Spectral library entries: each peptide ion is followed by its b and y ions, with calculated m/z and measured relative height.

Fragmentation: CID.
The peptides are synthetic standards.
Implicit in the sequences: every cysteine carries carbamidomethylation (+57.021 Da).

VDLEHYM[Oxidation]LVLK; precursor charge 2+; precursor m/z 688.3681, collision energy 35
```text
215.103 (2%) b(2)+
260.197 (10%) y(2)+
297.648 (1%) b(5)++
310.196 (1%) y(5)++
328.187 (5%) b(3)+
359.265 (4%) y(3)+
457.229 (5%) b(4)+
460.257 (26%) y(7)++
472.349 (7%) y(4)+
509.239 (5%) b(8)++
524.778 (6%) y(8)++
558.773 (3%) b(9)++
581.320 (100%) y(9)++
594.288 (17%) b(5)+
615.315 (1%) b(10)++
619.385 (12%) y(5)+
638.834 (27%) y(10)++
757.352 (11%) b(6)+
782.448 (33%) y(6)+
904.387 (7%) b(7)+
919.507 (42%) y(7)+
1017.471 (13%) b(8)+
1048.550 (12%) y(8)+
1116.539 (29%) b(9)+
1161.634 (3%) y(9)+
1229.623 (21%) b(10)+
1276.661 (1%) y(10)+
```

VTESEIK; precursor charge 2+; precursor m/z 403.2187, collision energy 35
```text
147.113 (2%) y(1)+
201.123 (31%) b(2)+
260.197 (12%) y(2)+
303.161 (1%) y(5)++
330.166 (1%) b(3)+
353.685 (4%) y(6)++
389.239 (1%) y(3)+
417.198 (1%) b(4)+
476.271 (14%) y(4)+
546.241 (4%) b(5)+
605.314 (100%) y(5)+
659.325 (2%) b(6)+
706.362 (34%) y(6)+
```

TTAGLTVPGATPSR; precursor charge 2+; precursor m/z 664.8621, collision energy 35
```text
203.103 (1%) b(2)+
262.151 (1%) y(2)+
274.140 (1%) b(3)+
331.161 (1%) b(4)+
343.185 (1%) y(7)++
359.204 (6%) y(3)+
443.243 (1%) y(9)++
444.245 (5%) b(5)+
460.251 (6%) y(4)+
528.296 (1%) y(11)++
531.289 (2%) y(5)+
545.293 (4%) b(6)+
563.814 (2%) y(12)++
588.310 (1%) y(6)+
614.338 (1%) y(13)++
644.361 (33%) b(7)+
685.363 (100%) y(7)+
741.414 (1%) b(8)+
784.431 (12%) y(8)+
798.436 (1%) b(9)+
869.473 (4%) b(10)+
885.479 (19%) y(9)+
970.520 (3%) b(11)+
998.563 (1%) y(10)+
1055.584 (3%) y(11)+
1067.573 (1%) b(12)+
1126.621 (1%) y(12)+
1154.605 (1%) b(13)+
```

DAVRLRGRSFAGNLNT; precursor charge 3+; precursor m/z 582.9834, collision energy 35
```text
187.071 (1%) b(2)+
234.108 (5%) y(2)+
278.166 (1%) b(5)++
286.140 (1%) b(3)+
347.193 (2%) y(3)+
356.217 (6%) b(6)++
384.727 (2%) b(7)++
442.241 (11%) b(4)+
461.235 (2%) y(4)+
462.778 (12%) b(8)++
490.251 (4%) y(9)++
518.257 (7%) y(5)+
518.762 (17%) y(10)++
555.325 (3%) b(5)+
589.294 (1%) y(6)+
596.813 (1%) y(11)++
615.347 (5%) b(11)++
643.857 (13%) b(12)++
653.355 (11%) y(12)++
700.879 (59%) b(13)++
711.426 (1%) b(6)+
731.405 (2%) y(13)++
736.362 (21%) y(7)+
757.421 (92%) b(14)++
768.448 (1%) b(7)+
780.940 (1%) y(14)++
814.442 (100%) b(15)++
816.458 (2%) y(15)++
823.394 (7%) y(8)+
1036.517 (2%) y(10)+
1229.686 (1%) b(11)+
```

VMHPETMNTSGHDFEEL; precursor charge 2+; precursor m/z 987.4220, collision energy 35
```text
368.175 (40%) b(3)+
390.187 (1%) y(3)+
465.228 (1%) b(4)+
467.201 (1%) y(8)++
470.704 (1%) b(8)++
521.228 (4%) b(9)++
537.255 (4%) y(4)+
593.255 (1%) b(11)++
594.270 (7%) b(5)+
640.267 (1%) y(11)++
652.282 (3%) y(5)+
661.784 (7%) b(12)++
695.318 (3%) b(6)+
719.298 (38%) b(13)++
789.341 (11%) y(6)+
792.832 (47%) b(14)++
803.838 (23%) y(14)++
826.359 (10%) b(7)+
846.363 (17%) y(7)+
872.368 (93%) y(15)++
933.395 (15%) y(8)+
937.888 (6%) y(16)++
940.402 (10%) b(8)+
1034.443 (11%) y(9)+
1041.449 (9%) b(9)+
1128.481 (10%) b(10)+
1148.485 (13%) y(10)+
1185.503 (9%) b(11)+
1279.526 (8%) y(11)+
1322.562 (21%) b(12)+
1380.574 (13%) y(12)+
1437.589 (15%) b(13)+
1509.616 (7%) y(13)+
1584.657 (3%) b(14)+
1606.669 (100%) y(14)+
1713.700 (1%) b(15)+
1743.728 (2%) y(15)+
```

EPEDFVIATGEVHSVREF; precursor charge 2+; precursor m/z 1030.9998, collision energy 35
```text
356.145 (1%) b(3)+
451.230 (27%) y(3)+
471.172 (2%) b(4)+
550.298 (11%) y(4)+
616.307 (2%) y(11)++
618.241 (5%) b(5)+
637.330 (52%) y(5)+
672.849 (5%) y(12)++
717.309 (13%) b(6)+
722.383 (5%) y(13)++
756.354 (3%) b(14)++
774.389 (66%) y(6)+
795.917 (57%) y(14)++
805.888 (1%) b(15)++
830.393 (15%) b(7)+
853.431 (25%) y(15)++
873.458 (35%) y(7)+
901.430 (13%) b(8)+
917.952 (20%) y(16)++
948.460 (33%) b(17)++
966.479 (57%) y(17)++
1002.478 (18%) b(9)+
1002.500 (18%) y(8)+
1059.499 (57%) b(10)+
1059.522 (57%) y(9)+
1160.569 (60%) y(10)+
1188.542 (6%) b(11)+
1231.607 (100%) y(11)+
1287.610 (10%) b(12)+
1344.691 (72%) y(12)+
1424.669 (17%) b(13)+
1443.759 (16%) y(13)+
1511.701 (5%) b(14)+
1590.828 (7%) y(14)+
1610.770 (9%) b(15)+
1705.854 (2%) y(15)+
1766.871 (1%) b(16)+
1834.897 (1%) y(16)+
```

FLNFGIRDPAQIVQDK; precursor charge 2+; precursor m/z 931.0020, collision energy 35
```text
262.140 (2%) y(2)+
375.203 (3%) b(3)+
390.198 (6%) y(3)+
482.256 (1%) b(8)++
489.267 (12%) y(4)+
507.267 (1%) y(9)++
522.271 (5%) b(4)+
566.301 (3%) b(10)++
579.293 (2%) b(5)+
585.317 (2%) y(10)++
602.351 (7%) y(5)+
630.330 (10%) b(11)++
670.370 (3%) y(12)++
686.872 (11%) b(12)++
692.377 (3%) b(6)+
730.409 (8%) y(6)+
736.406 (6%) b(13)++
800.436 (20%) b(14)++
800.926 (20%) y(14)++
801.446 (13%) y(7)+
848.478 (12%) b(7)+
857.468 (9%) y(15)++
857.949 (25%) b(15)++
898.499 (100%) y(8)+
963.505 (72%) b(8)+
1013.526 (7%) y(9)+
1060.557 (1%) b(9)+
1131.595 (11%) b(10)+
1169.627 (10%) y(10)+
1259.653 (18%) b(11)+
1282.711 (3%) y(11)+
1339.733 (7%) y(12)+
1372.737 (19%) b(12)+
1471.806 (24%) b(13)+
1486.801 (3%) y(13)+
1599.864 (11%) b(14)+
1600.844 (10%) y(14)+
1714.891 (6%) b(15)+
```

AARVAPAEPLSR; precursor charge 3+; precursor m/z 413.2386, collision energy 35
```text
143.081 (1%) b(2)+
175.119 (1%) y(1)+
188.121 (1%) y(3)++
235.148 (1%) b(5)++
236.648 (53%) y(4)++
262.151 (4%) y(2)+
283.674 (4%) b(6)++
299.183 (1%) b(3)+
301.169 (2%) y(5)++
319.193 (11%) b(7)++
375.235 (6%) y(3)+
383.714 (100%) b(8)++
385.214 (6%) y(7)++
398.251 (1%) b(4)+
420.732 (1%) y(8)++
432.240 (2%) b(9)++
469.288 (7%) b(5)+
470.267 (1%) y(9)++
472.288 (56%) y(4)+
488.782 (1%) b(10)++
532.298 (1%) b(11)++
566.341 (1%) b(6)+
601.330 (3%) y(5)+
637.378 (5%) b(7)+
672.367 (1%) y(6)+
766.421 (19%) b(8)+
769.420 (1%) y(7)+
863.473 (1%) b(9)+
```

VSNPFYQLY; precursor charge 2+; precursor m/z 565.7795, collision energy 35
```text
182.081 (41%) y(1)+
187.108 (1%) b(2)+
295.165 (32%) y(2)+
301.151 (11%) b(3)+
398.203 (6%) b(4)+
423.224 (83%) y(3)+
545.272 (76%) b(5)+
586.287 (74%) y(4)+
708.335 (100%) b(6)+
733.356 (7%) y(5)+
830.408 (45%) y(6)+
836.394 (43%) b(7)+
944.451 (2%) y(7)+
949.478 (97%) b(8)+
```

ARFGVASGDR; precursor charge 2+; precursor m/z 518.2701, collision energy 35
```text
175.119 (32%) y(1)+
228.146 (10%) b(2)+
253.122 (1%) y(5)++
266.156 (1%) b(5)++
290.146 (1%) y(2)+
301.674 (1%) b(6)++
331.167 (2%) y(7)++
345.190 (1%) b(7)++
347.167 (4%) y(3)+
375.214 (3%) b(3)+
404.701 (2%) y(8)++
431.214 (1%) b(9)++
432.235 (5%) b(4)+
434.199 (9%) y(4)+
482.752 (4%) y(9)++
505.237 (26%) y(5)+
531.304 (8%) b(5)+
602.341 (15%) b(6)+
604.305 (6%) y(6)+
661.326 (26%) y(7)+
689.373 (8%) b(7)+
746.394 (6%) b(8)+
808.395 (54%) y(8)+
861.421 (100%) b(9)+
```

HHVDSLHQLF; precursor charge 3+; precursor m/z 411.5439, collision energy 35
```text
138.066 (1%) b(2)++
166.086 (62%) y(1)+
245.114 (6%) b(4)++
275.125 (3%) b(2)+
279.170 (3%) y(2)+
288.630 (1%) b(5)++
329.190 (7%) y(5)++
345.172 (1%) b(6)++
374.194 (1%) b(3)+
413.701 (1%) b(7)++
477.731 (20%) b(8)++
479.753 (1%) y(8)++
534.273 (100%) b(9)++
548.283 (1%) y(9)++
576.253 (1%) b(5)+
657.372 (15%) y(5)+
689.337 (1%) b(6)+
744.404 (1%) y(6)+
826.395 (1%) b(7)+
859.431 (1%) y(7)+
958.499 (1%) y(8)+
```